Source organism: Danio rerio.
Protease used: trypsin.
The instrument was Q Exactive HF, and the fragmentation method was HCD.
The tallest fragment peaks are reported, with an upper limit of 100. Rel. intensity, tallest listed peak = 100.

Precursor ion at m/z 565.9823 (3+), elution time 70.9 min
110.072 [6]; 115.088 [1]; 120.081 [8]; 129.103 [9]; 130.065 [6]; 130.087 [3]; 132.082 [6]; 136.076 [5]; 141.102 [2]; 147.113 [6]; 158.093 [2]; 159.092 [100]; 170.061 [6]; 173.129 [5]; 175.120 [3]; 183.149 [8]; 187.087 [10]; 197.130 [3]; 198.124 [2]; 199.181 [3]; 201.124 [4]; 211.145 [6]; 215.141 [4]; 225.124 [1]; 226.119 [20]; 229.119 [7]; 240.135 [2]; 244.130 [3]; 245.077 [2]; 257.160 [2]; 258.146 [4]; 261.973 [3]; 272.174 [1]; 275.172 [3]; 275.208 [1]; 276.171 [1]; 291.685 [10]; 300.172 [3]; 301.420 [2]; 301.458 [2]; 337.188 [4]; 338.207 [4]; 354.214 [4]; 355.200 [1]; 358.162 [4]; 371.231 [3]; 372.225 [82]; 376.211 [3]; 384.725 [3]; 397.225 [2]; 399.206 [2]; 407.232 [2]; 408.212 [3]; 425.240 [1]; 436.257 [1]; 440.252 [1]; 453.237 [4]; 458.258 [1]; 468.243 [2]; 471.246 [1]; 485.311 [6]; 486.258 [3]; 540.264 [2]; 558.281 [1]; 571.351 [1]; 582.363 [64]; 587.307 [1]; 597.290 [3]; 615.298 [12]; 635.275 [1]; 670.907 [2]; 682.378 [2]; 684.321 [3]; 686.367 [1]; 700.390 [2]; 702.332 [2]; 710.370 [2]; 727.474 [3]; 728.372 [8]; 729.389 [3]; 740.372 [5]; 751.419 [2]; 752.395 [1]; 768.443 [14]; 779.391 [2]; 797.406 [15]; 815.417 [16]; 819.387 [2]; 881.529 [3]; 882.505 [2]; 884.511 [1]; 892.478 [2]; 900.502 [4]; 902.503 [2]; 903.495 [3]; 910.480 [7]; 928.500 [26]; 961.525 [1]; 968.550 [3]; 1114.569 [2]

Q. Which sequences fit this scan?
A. KELDEISLWPLPQK
Chance of being right: 99%
Alternatives: nothing close

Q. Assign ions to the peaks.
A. imm W (159.092), y3 (372.225), y5 (582.363), b8 (928.500), int(PQ) (226.119), b7 (815.417), b7-H2O (797.406), y6 (768.443), b5 (615.298), y5²⁺ (291.685), y1-H2O (129.103), int(PL-CO) (183.149), int(LD) (229.119), y4 (485.311), y1 (147.113), int(PL) (211.145), int(IS-CO) (173.129), int(IS) (201.124), a8 (900.502), int(ELD) (358.162), y3-H2O (354.214), b2 (258.146), b5-H2O (597.290), b4 (486.258), y6-NH3²⁺ (376.211), y2 (275.172), y6²⁺ (384.725), int(LW) (300.172), b3 (371.231), y7 (881.529), y1-NH3 (130.087), b7²⁺ (408.212), b2-H2O (240.135), b7-H2O²⁺ (399.206), y2-H2O (257.160), int(LWP) (397.225), int(DE) (245.077), y6-NH3 (751.419), b4-H2O (468.243), b6-H2O (710.370), int(PQ-CO) (198.124), y3-NH3 (355.200), int(PLPQ) (436.257), int(LW-CO) (272.174), int(LDEI) (471.246), a5 (587.307)